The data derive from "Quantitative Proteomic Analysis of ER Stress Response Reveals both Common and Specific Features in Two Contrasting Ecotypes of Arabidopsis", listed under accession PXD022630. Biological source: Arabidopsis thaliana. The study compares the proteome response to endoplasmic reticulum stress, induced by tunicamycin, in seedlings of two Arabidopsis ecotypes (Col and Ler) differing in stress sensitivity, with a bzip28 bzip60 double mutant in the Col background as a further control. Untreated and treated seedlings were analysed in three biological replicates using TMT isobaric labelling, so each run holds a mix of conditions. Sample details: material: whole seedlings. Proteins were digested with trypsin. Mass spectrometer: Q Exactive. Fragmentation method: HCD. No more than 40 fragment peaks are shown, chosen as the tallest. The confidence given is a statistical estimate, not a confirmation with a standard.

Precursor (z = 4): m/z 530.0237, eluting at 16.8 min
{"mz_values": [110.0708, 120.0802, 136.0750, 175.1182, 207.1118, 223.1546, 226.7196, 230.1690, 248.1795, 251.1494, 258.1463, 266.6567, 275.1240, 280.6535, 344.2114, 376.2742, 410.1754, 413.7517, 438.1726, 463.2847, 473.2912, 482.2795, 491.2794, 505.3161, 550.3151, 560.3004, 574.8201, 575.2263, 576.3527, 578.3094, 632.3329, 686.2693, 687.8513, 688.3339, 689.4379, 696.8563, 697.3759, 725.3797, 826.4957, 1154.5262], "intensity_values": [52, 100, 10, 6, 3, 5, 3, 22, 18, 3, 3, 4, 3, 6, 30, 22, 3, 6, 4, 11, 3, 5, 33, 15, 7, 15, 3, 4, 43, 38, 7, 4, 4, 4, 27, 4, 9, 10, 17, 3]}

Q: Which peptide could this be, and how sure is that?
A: [+229.1629]-NFSFEDANHHIAEK[+229.1629]
Probability: 99%

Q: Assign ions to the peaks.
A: [(110.07, "H immonium"), (120.08, "F immonium"), (223.15, "HI-CO internal"), (230.17, "tag ion"), (251.15, "HI internal"), (275.12, "HH internal"), (344.21, "b1"), (376.27, "y1"), (413.75, "y5^2"), (438.17, "DANH internal"), (463.28, "a2"), (482.28, "y6^2"), (491.28, "b2"), (505.32, "y2"), (550.32, "a3"), (560.30, "b3-H2O"), (574.82, "y8^2"), (576.35, "y3"), (578.31, "b3"), (632.33, "y9^2"), (687.85, "y10-H2O^2"), (688.33, "y10-NH3^2"), (689.44, "y4"), (696.86, "y10^2"), (697.38, "a4"), (725.38, "b4"), (826.50, "y5"), (1154.53, "b8")]

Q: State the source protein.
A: NADH dehydrogenase [ubiquinone] 1 alpha subcomplex subunit 9, mitochondrial (At2g20360, Q9SK66), residues 153 to 166.

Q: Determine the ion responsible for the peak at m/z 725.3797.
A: Peak m/z 725.3797 -> b4: the first 4 residues (NFSF), charge 1+.

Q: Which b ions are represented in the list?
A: b1, b2, b3, b4 and b8.

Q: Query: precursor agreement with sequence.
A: The m/z calculates to 530.0259, so the error is -4.1 ppm.